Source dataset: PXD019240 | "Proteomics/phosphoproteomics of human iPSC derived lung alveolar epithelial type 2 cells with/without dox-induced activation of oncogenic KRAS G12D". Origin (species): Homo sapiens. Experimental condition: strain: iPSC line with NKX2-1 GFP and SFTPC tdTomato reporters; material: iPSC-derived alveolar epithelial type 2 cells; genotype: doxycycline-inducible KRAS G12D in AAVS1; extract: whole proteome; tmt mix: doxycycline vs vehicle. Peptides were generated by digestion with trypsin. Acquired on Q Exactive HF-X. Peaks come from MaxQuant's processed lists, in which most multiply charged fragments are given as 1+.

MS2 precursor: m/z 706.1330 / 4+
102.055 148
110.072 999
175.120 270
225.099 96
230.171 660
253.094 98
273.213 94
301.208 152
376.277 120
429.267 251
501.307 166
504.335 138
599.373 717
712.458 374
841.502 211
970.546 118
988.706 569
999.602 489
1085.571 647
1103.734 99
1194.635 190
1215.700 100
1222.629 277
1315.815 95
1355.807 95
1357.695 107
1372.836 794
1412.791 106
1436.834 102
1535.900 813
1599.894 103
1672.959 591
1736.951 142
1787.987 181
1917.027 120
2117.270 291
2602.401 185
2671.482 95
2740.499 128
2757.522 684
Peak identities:
y1 175.120
y4 988.706
y5 1103.734
y8 1436.834
y9 1599.894
y10 1736.951
b1 301.208
b2 429.267
b4 599.373
b5 712.458
b6 841.502
b7 970.546
b8 1085.571
b9 1222.629
y7-CH4SO 1315.815
y8-CH4SO 1372.836
y9-CH4SO 1535.900
y10-CH4SO 1672.959
y11-CH4SO 1787.987
y12-CH4SO 1917.027
a1 273.213
a9 1194.635
internal DH-CO 225.099
internal DH 253.094
Imm-E 102.055
Imm-H 110.072
intact tag 230.171
Possible peptides:
* [TMT6plex]-AQAVLEEDHYGM[Oxidation]EDVK[TMT6plex]K[TMT6plex]R: 0.99
Mods: a TMT 6/10/11-plex tag on the N-terminus, oxidation on M12, a TMT 6/10/11-plex tag on K16 and a TMT 6/10/11-plex tag on K17 | Formula: C114[13C]12H204N29[15N]3O38S | Share of listed intensity explained: 77% | Bonds covered: 12 of 17 | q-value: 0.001 | Species: Homo sapiens